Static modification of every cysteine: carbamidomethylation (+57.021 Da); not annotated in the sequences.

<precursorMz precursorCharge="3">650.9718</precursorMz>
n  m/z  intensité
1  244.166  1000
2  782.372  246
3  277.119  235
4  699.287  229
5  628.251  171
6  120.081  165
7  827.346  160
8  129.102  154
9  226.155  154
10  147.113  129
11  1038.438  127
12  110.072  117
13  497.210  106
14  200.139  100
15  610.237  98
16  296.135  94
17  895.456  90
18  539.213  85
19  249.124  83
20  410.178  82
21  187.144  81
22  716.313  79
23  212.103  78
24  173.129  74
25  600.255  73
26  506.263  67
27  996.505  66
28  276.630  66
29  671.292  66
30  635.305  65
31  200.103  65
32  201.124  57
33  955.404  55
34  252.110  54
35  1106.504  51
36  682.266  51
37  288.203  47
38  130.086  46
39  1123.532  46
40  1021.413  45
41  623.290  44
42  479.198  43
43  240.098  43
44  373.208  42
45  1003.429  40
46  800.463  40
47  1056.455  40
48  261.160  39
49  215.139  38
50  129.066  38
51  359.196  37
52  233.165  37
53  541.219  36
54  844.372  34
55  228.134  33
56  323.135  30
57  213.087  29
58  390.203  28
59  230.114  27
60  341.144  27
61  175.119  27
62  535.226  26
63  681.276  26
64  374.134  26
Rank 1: SAHNSMAQQTIFEFDPK
Est. probability: 99%
Modifications: none | Precursor mass error: -0.3 ppm | Bond coverage: 14 of 16 | Residues whose order the peaks leave open: S1-H3
What each peak is: {"147.113": "y1 +K", "244.166": "y2 +P", "359.196": "y3 +D", "506.263": "y4 +F", "635.305": "y5 +E", "782.372": "y6 +F", "895.456": "y7 +I", "996.505": "y8 +T", "296.135": "b3 +SAH", "410.178": "b4 +N", "497.210": "b5 +S", "628.251": "b6 +M", "699.287": "b7 +A", "827.346": "b8 +Q", "955.404": "b9 +Q", "1056.455": "b10 +T", "129.102": "y1-18", "130.086": "y1-17", "226.155": "y2-18", "479.198": "b5-18", "610.237": "b6-18", "681.276": "b7-18", "682.266": "b7-17", "341.144": "b7-18^2", "1038.438": "b10-18", "600.255": "a6", "671.292": "a7", "187.144": "int. TI-28", "200.103": "int. AQ", "212.103": "int. QT-18", "213.087": "int. DP", "215.139": "int. TI", "230.114": "int. QT", "233.165": "int. IF-28", "249.124": "int. FE-28", "252.110": "int. HN", "261.160": "int. IF", "277.119": "int. FE", "390.203": "int. IFE", "539.213": "int. FEFD", "110.072": "H immonium", "120.081": "F immonium"}

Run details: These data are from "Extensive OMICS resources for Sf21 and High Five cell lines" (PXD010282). The study's record names Spodoptera frugiperda and Trichoplusia ni. The sample: strain: Sf21; material: cells; extract: tryptic peptides, high pH reversed-phase prefractionated; method: MaxQuant Andromeda peak list, HCD FTMS. Proteins were digested with trypsin. Fragment peaks have been charge-reduced to 1+ wherever their charge could be determined.